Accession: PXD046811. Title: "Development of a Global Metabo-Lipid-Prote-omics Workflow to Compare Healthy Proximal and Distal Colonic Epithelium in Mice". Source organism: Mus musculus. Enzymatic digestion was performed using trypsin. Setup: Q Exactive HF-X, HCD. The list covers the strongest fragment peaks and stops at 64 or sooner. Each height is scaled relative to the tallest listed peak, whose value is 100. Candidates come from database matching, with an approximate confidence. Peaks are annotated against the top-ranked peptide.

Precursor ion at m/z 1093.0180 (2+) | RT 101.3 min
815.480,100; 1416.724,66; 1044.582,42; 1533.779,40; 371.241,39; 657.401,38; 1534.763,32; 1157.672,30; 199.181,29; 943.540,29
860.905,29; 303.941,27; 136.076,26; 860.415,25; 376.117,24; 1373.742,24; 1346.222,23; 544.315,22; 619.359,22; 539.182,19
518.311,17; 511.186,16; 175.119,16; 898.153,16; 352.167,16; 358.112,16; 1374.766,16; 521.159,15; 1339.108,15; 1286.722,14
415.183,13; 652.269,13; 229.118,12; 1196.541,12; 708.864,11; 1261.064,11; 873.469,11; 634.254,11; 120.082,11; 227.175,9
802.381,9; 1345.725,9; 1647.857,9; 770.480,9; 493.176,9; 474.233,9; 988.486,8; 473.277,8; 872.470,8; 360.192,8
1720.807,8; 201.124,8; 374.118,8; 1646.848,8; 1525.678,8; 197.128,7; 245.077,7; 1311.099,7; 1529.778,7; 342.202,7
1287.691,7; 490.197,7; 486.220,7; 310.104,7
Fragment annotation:
mz,ion
175.119,y1 +R
371.241,y3 +PV
518.311,y4 +F
619.359,y5 +T
815.480,y7 +PV
943.540,y8 +Q
1044.582,y9 +T
1157.672,y10 +L
1286.722,y11 +E
1373.742,y12 +S
1533.779,y13 +C(+57.02)
1646.848,y14 +I
376.117,b3 +EMD
539.182,b4 +Y
652.269,b5 +I
358.112,b3-H2O
634.254,b5-H2O
511.186,a4
197.128,int. PV
201.124,int. VT
490.197,int. IC(+57.02)SE
120.082,imm(F)
136.076,imm(Y)
1647.857,y14 M+1
Candidate sequences:
#1 EMDYIC(+57.02)SELTQPVTFPVR	0.99
Modified residues: carbamidomethylation on C6; Elemental formula: C96H149N23O31S2; Calculated monoisotopic mass: 2184.0231 Da; Mass error: -0.8 ppm; Backbone bonds with an ion: 13 of 17; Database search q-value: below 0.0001; Source protein: Protein FAM151B (Fam151b, D3YUE4); Neutral mass: 2184.021 Da